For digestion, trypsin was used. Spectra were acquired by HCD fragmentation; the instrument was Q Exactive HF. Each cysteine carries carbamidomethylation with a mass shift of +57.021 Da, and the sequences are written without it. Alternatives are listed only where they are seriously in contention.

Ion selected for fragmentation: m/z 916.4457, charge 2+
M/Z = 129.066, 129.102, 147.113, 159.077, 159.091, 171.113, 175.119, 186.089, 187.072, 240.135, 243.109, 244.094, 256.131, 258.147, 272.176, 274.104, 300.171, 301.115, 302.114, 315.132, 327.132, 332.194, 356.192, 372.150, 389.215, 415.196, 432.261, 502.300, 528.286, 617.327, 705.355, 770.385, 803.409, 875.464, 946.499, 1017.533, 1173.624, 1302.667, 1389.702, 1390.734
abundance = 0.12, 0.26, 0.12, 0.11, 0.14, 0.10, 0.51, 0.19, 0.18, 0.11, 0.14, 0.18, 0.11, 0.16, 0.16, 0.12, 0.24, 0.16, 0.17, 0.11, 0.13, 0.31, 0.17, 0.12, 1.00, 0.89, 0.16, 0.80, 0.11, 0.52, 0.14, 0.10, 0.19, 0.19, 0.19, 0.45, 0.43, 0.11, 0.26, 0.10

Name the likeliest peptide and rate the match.
#1 AGQDASEGVAAGLGSEAVSR, probability 99%

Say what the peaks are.
129.066 (b(2)) | 175.119 (y(1)) | 240.135 (int(LGS-H2O)) | 258.147 (int(LGS)) | 274.104 (int(DAS)) | 301.115 (int(GQD)) | 315.132 (int(QDA)) | 372.150 (b(4)) | 432.261 (y(4)) | 705.355 (y(7)) | 875.464 (y(9)) | 946.499 (y(10)) | 1017.533 (y(11)) | 1173.624 (y(13)) | 1302.667 (y(14)) | 1389.702 (y(15))